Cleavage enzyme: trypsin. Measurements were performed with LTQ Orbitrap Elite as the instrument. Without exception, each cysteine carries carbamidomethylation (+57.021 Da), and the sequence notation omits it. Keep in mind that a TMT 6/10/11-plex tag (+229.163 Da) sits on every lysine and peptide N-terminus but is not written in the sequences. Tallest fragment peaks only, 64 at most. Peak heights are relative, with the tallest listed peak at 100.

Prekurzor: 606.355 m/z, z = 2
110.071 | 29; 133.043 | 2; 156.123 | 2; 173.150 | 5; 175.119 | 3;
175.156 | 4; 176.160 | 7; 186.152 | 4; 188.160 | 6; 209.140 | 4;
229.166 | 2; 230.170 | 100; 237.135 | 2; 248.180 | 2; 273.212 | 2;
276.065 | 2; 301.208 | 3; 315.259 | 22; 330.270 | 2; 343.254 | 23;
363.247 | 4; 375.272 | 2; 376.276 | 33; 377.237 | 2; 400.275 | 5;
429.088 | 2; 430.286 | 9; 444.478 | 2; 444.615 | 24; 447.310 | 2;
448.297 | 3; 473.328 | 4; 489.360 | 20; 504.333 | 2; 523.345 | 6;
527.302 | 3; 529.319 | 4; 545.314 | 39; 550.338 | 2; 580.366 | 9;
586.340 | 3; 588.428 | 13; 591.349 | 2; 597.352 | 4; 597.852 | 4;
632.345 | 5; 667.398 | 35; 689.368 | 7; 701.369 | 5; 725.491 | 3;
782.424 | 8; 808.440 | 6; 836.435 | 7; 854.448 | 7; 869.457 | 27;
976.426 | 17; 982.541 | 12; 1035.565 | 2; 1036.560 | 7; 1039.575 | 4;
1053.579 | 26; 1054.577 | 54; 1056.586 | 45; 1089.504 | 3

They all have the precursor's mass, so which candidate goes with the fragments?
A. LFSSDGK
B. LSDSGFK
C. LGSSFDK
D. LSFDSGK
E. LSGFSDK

B
Compare the matched b and y ions: 4 for A, 12 for B, 5 for C, 6 for D and 6 for E.

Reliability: very strong
Fragment annotation:
376.28 → y1
523.35 → y2
580.37 → y3
667.40 → y4
782.42 → y5
869.46 → y6
343.25 → b1
430.29 → b2
545.31 → b3
632.35 → b4
689.37 → b5
836.44 → b6
527.30 → b3-H2O
315.26 → a1
808.44 → a6
597.35 → precursor-H2O 2+
230.17 → intact tag
597.85 → precursor-H2O 2+ iso1